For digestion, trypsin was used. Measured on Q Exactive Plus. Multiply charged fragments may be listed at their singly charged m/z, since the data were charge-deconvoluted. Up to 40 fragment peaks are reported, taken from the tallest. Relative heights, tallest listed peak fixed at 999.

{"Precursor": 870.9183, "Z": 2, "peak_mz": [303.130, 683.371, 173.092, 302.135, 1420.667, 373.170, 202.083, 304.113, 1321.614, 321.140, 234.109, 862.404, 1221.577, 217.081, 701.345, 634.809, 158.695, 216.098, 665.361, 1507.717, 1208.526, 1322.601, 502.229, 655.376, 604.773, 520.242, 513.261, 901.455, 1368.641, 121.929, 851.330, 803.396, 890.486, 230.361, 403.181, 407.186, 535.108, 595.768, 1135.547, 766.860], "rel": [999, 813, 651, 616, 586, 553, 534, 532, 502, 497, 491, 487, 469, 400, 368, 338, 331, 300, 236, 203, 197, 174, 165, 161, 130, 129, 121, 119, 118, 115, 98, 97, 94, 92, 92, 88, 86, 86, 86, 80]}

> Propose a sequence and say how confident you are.
TAEAFSDEKTQIVSNT
Probability: 99%

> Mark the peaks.
ion	m/z
y2	234.109
y3	321.140
y8	890.486
y11	1221.577
y12	1368.641
b2	173.092
b3	302.135
b4	373.170
b5	520.242
b8	851.330
b11	1208.526
b11(2+)	604.773
b12	1321.614
b13	1420.667
b14	1507.717
y2-H2O	216.098
y2-NH3	217.081
y3-H2O	303.130
y3-NH3	304.113
y4-NH3	403.181
b5-H2O	502.229
b11-H2O(2+)	595.768
precursor-NH3(2+)	862.404
int SN	202.083